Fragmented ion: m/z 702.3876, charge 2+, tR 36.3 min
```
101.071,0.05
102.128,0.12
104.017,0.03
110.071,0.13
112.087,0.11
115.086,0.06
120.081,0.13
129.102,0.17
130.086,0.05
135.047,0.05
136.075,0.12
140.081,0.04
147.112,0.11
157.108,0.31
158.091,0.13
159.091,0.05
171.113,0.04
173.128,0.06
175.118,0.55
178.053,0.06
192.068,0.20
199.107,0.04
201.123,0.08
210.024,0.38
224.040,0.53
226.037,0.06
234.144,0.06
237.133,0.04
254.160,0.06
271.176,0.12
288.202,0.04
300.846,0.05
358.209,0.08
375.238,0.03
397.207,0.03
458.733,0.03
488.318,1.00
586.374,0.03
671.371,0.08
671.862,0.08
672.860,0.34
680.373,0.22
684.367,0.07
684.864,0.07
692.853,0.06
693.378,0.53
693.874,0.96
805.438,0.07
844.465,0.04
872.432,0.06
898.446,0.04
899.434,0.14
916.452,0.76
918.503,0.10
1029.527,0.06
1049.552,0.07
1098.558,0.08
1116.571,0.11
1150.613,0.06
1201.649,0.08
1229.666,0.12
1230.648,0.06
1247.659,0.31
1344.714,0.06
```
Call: RPTMLTTDLSLR
Reliability: almost certain, 99%
Formula: C59H106N18O19S | Matched intensity: 62% | Backbone bonds with an ion: 8 of 11
What each peak is:
175.118  y1
288.202  y2
375.238  y3
488.318  y4
805.438  y7
1049.552  y9
1150.613  y10
1247.659  y11
254.160  b2
916.452  b8
458.733  b8++
1029.527  b9
1116.571  b10
1229.666  b11
157.108  y1-H2O
158.091  y1-NH3
271.176  y2-NH3
358.209  y3-NH3
1230.648  y11-NH3
237.133  b2-NH3
898.446  b8-H2O
899.434  b8-NH3
1098.558  b10-H2O
693.378  precursor-H2O++
693.874  precursor-NH3++
171.113  internal-PT-CO
173.128  internal-LS-CO
199.107  internal-PT
201.123  internal-LS
112.087  imm(R-NH3)

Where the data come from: Proteolytic enzyme: trypsin. Measured on Q Exactive HF.